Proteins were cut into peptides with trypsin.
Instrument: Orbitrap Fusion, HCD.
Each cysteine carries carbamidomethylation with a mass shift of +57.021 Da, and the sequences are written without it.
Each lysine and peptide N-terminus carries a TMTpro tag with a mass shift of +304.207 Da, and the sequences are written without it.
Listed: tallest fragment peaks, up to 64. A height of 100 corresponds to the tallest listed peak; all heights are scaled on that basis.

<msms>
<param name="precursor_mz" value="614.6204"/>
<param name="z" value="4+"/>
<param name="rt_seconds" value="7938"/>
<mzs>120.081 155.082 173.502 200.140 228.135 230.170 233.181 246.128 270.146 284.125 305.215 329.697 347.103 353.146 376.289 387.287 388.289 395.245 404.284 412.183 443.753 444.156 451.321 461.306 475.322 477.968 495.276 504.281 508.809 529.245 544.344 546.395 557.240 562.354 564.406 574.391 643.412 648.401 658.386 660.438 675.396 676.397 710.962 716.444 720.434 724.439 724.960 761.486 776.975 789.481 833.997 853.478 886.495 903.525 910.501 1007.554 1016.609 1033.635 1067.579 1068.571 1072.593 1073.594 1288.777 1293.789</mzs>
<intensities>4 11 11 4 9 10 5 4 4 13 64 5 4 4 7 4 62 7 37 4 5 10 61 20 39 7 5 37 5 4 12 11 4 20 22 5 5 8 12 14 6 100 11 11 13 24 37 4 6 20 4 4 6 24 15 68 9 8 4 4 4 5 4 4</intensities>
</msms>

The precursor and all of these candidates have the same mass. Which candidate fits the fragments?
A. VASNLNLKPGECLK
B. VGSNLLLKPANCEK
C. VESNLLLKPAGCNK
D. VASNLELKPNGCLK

Chosen: A (VASNLNLKPGECLK). Looking at matched b and y ions, we get 18 for A, 3 for B, 2 for C and 9 for D.

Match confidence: high
Ions assigned: internal PG (155.08) | internal NL-CO (200.14) | internal NL (228.14) | internal PGE (284.13) | cleaved tag (305.22) | internal GEC (347.10) | a1+ (376.29) | b1+ (404.28) | internal PGEC (444.16) | y1+ (451.32) | b2+ (475.32) | y6-H2O++ (495.28) | y6++ (504.28) | b3-H2O+ (544.34) | y2-H2O+ (546.40) | internal PGECL (557.24) | b3+ (562.35) | y2+ (564.41) | a4+ (648.40) | b4-H2O+ (658.39) | internal NLK (660.44) | b4+ (676.40) | b8-NH3++ (716.44) | y7++ (720.43) | y3+ (724.44) | b8++ (724.96) | a5+ (761.49) | y8++ (776.98) | b5+ (789.48) | y9++ (834.00) | y4+ (853.48) | b6-NH3+ (886.50) | b6+ (903.53) | y5+ (910.50) | y6+ (1007.55) | b7+ (1016.61)